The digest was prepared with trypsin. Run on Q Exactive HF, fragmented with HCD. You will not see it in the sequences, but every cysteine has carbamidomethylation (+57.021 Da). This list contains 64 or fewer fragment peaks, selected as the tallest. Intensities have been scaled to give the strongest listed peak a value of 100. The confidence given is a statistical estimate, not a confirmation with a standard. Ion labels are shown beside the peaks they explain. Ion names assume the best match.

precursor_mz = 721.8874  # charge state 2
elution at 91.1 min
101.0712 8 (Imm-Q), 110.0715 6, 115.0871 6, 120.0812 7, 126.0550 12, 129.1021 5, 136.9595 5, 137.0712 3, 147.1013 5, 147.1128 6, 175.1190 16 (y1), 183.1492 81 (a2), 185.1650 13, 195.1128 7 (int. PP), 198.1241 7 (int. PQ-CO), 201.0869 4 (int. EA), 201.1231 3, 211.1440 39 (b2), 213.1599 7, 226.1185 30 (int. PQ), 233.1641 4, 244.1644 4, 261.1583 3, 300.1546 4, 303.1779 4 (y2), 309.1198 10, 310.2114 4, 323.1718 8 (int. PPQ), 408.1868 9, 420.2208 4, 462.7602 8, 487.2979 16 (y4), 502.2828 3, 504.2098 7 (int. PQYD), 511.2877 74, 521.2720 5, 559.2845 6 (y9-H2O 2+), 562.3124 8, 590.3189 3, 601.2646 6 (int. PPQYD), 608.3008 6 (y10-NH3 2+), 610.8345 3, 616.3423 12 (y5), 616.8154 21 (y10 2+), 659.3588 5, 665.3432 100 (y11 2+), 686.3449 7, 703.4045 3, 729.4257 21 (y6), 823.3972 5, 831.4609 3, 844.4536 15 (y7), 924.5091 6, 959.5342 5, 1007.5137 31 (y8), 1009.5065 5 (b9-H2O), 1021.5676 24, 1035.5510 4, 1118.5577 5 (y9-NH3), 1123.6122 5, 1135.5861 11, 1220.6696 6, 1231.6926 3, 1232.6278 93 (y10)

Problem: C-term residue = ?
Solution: That is arginine (R).

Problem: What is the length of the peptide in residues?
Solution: A total of 12 residues.

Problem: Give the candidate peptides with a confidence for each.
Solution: LPPQYDIEAIQR (very strong, 99%)

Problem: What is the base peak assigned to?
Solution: That peak, m/z 665.3432, is y11 2+: the last 11 residues (PPQYDIEAIQR), charge 2+.